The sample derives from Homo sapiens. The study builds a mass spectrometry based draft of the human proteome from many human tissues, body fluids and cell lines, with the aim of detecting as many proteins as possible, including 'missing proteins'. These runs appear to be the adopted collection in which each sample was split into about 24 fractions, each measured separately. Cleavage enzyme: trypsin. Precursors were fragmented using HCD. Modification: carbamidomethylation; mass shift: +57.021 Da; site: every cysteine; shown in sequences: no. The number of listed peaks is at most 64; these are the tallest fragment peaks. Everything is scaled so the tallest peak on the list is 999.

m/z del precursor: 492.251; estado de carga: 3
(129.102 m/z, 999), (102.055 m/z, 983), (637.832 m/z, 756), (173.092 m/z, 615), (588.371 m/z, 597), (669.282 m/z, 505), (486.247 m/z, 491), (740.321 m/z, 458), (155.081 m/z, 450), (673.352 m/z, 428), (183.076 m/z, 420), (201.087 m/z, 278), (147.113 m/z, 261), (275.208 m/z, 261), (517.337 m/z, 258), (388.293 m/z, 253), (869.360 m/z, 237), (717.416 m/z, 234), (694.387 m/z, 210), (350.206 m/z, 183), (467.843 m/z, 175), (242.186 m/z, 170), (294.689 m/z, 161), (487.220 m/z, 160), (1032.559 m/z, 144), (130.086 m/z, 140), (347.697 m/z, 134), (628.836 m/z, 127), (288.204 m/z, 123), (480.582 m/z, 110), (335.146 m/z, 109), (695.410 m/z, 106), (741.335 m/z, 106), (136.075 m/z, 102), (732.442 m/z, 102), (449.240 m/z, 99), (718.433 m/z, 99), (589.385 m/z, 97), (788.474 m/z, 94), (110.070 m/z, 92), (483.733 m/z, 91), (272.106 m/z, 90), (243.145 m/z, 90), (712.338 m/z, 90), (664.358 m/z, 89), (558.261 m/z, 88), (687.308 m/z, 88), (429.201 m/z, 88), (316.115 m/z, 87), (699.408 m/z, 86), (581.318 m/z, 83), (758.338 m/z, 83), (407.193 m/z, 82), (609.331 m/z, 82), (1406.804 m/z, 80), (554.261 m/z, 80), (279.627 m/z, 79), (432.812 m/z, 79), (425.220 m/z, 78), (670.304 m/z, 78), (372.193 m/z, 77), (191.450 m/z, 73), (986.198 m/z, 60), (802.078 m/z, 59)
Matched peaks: 147.113 [y1+]; 275.208 [y2+]; 388.293 [y3+]; 517.337 [y4+]; 588.371 [y5+]; 294.689 [y5++]; 717.416 [y6+]; 609.331 [y11++]; 637.832 [y12++]; 673.352 [y13++]; 449.240 [y13+++]; 201.087 [b2+]; 758.338 [b8+]; 129.102 [y1-H2O+]; 130.086 [y1-NH3+]; 699.408 [y6-H2O+]; 350.206 [y6-H2O++]; 628.836 [y12-H2O++]; 183.076 [b2-H2O+]; 425.220 [b5-H2O+]; 554.261 [b6-H2O+]; 669.282 [b7-H2O+]; 335.146 [b7-H2O++]; 740.321 [b8-H2O+]; 869.360 [b9-H2O+]; 102.055 [a1+]; 173.092 [a2+]; 486.247 [prec-H2O+++]; 242.186 [int. LK]; 243.145 [int. GGK]; 316.115 [int. EDA]
Call: EAGGKEDAEAELKK
How sure: almost certain, 99%
Lower-ranked matches: none in contention
Formula: C61H103N17O25
Calculated mass: 1473.7311 Da
Share of listed intensity explained: 72%
Observed mass: 1473.731 Da